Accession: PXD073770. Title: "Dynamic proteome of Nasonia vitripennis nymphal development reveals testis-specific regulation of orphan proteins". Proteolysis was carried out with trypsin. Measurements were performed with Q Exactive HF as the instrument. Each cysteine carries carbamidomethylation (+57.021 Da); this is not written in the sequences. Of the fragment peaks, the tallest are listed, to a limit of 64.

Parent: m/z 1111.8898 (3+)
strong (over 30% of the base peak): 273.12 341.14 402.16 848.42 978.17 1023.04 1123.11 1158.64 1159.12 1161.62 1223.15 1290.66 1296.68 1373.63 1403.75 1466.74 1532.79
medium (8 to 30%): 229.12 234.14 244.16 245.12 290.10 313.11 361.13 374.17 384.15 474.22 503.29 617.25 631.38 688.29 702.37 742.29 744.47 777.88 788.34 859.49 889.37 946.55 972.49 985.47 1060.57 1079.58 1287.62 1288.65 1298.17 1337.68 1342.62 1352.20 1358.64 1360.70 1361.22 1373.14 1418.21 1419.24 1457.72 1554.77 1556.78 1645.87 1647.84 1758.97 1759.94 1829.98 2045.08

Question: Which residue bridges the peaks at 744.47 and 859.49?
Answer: The gap is 115.02, which matches aspartate (D), residue mass 115.03.

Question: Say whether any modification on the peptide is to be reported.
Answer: No reportable modification.

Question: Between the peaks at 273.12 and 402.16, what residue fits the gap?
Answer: The step is 129.04; glutamate (E) has residue mass 129.04 and matches it.

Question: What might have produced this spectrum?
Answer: SGGAEPDQFEASISQALLELETNSDLKSQLR
Estimated probability: 99%

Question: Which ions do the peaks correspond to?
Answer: int DL at 229.12, a4 at 245.12, b4 at 273.12, int PDQ at 341.14, a5 at 374.17, b5-H2O at 384.15, b5 at 402.16, y4 at 503.29, int PDQFE at 617.25, y5 at 631.38, int PDQFEA at 688.29, y12^2+ at 702.37, b8 at 742.29, y6 at 744.47, y7 at 859.49, b9 at 889.37, y8 at 946.55, y18^2+ at 1023.04, y9 at 1060.57, y19^2+ at 1079.58, y20^2+ at 1123.11, y21^2+ at 1158.64, y10 at 1161.62, y22^2+ at 1223.15, y11 at 1290.66, y23^2+ at 1296.68, y24-NH3^2+ at 1352.20, y24^2+ at 1360.70, y12 at 1403.75, y25^2+ at 1418.21, y26-H2O^2+ at 1457.72, y26^2+ at 1466.74, y13 at 1532.79, y14 at 1645.87, y15 at 1758.97, y16 at 1829.98, y18 at 2045.08